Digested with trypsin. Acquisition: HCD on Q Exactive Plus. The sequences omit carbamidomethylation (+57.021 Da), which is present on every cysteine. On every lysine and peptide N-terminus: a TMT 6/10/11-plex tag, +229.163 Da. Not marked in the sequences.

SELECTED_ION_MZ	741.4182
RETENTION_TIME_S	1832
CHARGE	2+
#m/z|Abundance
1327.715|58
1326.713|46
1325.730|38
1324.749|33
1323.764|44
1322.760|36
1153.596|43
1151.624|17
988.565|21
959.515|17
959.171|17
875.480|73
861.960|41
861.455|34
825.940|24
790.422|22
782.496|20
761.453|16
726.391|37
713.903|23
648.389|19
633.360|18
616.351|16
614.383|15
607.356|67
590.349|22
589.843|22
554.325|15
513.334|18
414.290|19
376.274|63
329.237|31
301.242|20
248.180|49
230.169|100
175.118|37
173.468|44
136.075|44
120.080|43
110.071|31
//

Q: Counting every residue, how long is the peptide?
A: Number of residues: 12.

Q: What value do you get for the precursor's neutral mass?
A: Take the m/z, subtract 1.00728, multiply what remains by 2, and you get 1480.822 Da.

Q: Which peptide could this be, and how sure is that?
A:
#1 VGGFIGDLYVGR (confident)

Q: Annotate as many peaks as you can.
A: 175.12 [y1], 607.36 [y5], 1153.60 [y11], 329.24 [b1], 590.35 [b4], 875.48 [b7], 988.57 [b8], 1151.62 [b9], 301.24 [a1], 120.08 [imm(F)], 136.08 [imm(Y)], 230.17 [tag ion]

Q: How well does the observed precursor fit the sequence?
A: The expected m/z is 741.4193, making the error -1.5 ppm.

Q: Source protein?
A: Probable endonuclease LCL3 (CTHT_0013430, G0S1F7, Chaetomium thermophilum), residues 558 to 569.

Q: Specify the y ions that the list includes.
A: y1, y5 and y11.

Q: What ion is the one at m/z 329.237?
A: What appears at m/z 329.237 is b1, namely the first residue (V), charge 1+.